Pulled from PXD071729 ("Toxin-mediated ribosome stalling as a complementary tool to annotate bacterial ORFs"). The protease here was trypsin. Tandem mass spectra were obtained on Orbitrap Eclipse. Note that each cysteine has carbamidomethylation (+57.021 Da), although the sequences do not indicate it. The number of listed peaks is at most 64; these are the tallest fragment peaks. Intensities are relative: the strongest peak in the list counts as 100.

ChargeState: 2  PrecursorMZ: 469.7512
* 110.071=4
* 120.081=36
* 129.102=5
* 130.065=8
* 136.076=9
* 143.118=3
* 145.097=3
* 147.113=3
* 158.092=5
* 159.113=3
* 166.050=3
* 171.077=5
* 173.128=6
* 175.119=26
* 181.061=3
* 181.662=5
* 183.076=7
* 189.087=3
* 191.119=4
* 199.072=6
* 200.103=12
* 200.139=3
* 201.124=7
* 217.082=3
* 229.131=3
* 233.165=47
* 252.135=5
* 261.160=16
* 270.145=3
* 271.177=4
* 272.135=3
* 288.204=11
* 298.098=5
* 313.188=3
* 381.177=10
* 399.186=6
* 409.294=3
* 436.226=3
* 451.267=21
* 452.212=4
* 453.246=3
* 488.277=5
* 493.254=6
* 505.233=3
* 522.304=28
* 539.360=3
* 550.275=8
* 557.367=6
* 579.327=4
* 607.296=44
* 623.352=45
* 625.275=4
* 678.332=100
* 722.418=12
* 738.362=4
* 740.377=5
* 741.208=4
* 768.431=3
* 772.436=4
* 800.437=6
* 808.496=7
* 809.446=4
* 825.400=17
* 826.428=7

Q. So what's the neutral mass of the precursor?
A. 937.488 Da = 2 × (m/z − 1.00728).

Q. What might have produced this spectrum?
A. {"ESVTAYLR": "99%"}

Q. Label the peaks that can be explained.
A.
623.352	y5
522.304	y4
175.119	y1
451.267	y3
722.418	y6
288.204	y2
136.076	Y immonium
399.186	b4-H2O
199.072	b2-H2O
158.092	y1-NH3
809.446	y7
271.177	y2-NH3
217.082	b2
189.087	a2
Likely interfering peptide: LFAGGGFGGR [z=2] - b2 261.160, y5 493.254, y6 550.275, y7 607.296, y8 678.332, y9 825.400